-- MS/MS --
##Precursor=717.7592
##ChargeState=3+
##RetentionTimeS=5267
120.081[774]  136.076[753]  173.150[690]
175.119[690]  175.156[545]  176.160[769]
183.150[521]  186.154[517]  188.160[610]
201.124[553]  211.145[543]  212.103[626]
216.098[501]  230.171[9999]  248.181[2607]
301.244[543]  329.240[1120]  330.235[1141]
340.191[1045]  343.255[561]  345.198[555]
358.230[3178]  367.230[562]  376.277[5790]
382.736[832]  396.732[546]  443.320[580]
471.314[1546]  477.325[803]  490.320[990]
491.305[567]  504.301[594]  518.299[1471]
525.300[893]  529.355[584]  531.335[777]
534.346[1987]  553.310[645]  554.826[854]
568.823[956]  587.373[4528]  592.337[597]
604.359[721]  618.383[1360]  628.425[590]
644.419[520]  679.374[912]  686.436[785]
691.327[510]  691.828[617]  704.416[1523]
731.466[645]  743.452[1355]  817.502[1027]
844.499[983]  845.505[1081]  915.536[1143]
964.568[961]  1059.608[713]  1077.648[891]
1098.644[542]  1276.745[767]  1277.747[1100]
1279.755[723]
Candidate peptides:
  [TMT6plex]-VLSVDTALSIQAHPNK[TMT6plex], high, 99%
PTMs: a TMT 6/10/11-plex tag on the N-terminus and a TMT 6/10/11-plex tag on K16
Chemical formula: C90[13C]8H165N23[15N]2O28
Calculated mass: 2150.2465 Da
Mass error: +4.3 ppm
Matched intensity: 37%
Cleavages seen: 9 of 15
Protein match: Mannose-6-phosphate isomerase (Mpi, Q924M7)
Stretches of unproven order: L2-S3, L8-H13
Identified fragments:
m/z 230.171: cleaved tag
m/z 376.277: y1
m/z 587.373: y3
m/z 743.452: b5
m/z 915.536: b7
m/z 329.240: b1
m/z 490.320: y2
m/z 844.499: b6
m/z 628.425: b4
m/z 529.355: b3
m/z 301.244: a1
Likely also present: [TMT6plex]-QIFLGGVDK[TMT6plex] [z=2] - b2 471.314, y2 491.305, b3 618.383, y5 704.416, b4 731.466, y6 817.502, b6 845.505, y7 964.568, b8 1059.608, y8 1077.648

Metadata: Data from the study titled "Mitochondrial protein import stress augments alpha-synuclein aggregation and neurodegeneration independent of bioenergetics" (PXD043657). Sample organism: Mus musculus. The sample: material: spinal cord, Triton X-100 insoluble fraction; extract: 0.5% Triton X-100 insoluble fraction. The peptides come from proteins digested with trypsin. Mass spectrometer: Orbitrap Fusion Lumos.